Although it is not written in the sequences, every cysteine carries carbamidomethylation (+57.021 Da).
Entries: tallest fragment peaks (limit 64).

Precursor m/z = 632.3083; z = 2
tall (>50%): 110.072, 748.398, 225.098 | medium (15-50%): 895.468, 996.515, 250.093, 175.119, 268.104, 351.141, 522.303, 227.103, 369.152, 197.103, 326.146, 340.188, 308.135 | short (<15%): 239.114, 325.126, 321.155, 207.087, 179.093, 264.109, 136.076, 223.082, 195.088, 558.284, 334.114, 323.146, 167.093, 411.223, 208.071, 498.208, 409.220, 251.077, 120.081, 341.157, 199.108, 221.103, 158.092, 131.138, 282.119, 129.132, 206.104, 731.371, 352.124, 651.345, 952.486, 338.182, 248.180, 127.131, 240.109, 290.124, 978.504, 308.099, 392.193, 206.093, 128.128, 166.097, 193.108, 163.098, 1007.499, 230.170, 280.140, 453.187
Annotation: y1 175.119; y2 338.182; y3 409.220; y4 522.303; y5 651.345; y6 748.398; y7 895.468; y8 996.515; b2 268.104; b3 369.152; y1-17 158.092; y2-17 321.155; y3-17 392.193; y6-17 731.371; y8-18 978.504; y9-18^2 558.284; b2-18 250.093; b3-18 351.141; b4-18 498.208; a2 240.109; a3 341.157; internal-PE-28 199.108; internal-HT-18 221.103; internal-PE 227.103; internal-HT 239.114; internal-PEL 340.188; internal-PELA 411.223; imm. H 110.072; imm. F 120.081; imm. Y 136.076
Interpretation: (carb)-SHTFPELAYR
Certainty: near certain, 99%
Alternative assignments: none in contention
Molecular formula: C57H82N16O17
Theoretical neutral mass: 1262.6044 Da
Mass error: -1.8 ppm
Bonds covered: 8 of 9
Species: Homo sapiens
Observed mass: 1262.602 Da
Order not fixed by the main ion series: S1-H2

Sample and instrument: The biological material was derived from Homo sapiens. Recorded for this sample: strain: U1810; material: lung cancer cell line cells; time: 32 h after transfection; method: TMT-10plex, HiRIEF, Q Exactive. The proteins had been digested by trypsin. Precursor fragmentation: HCD.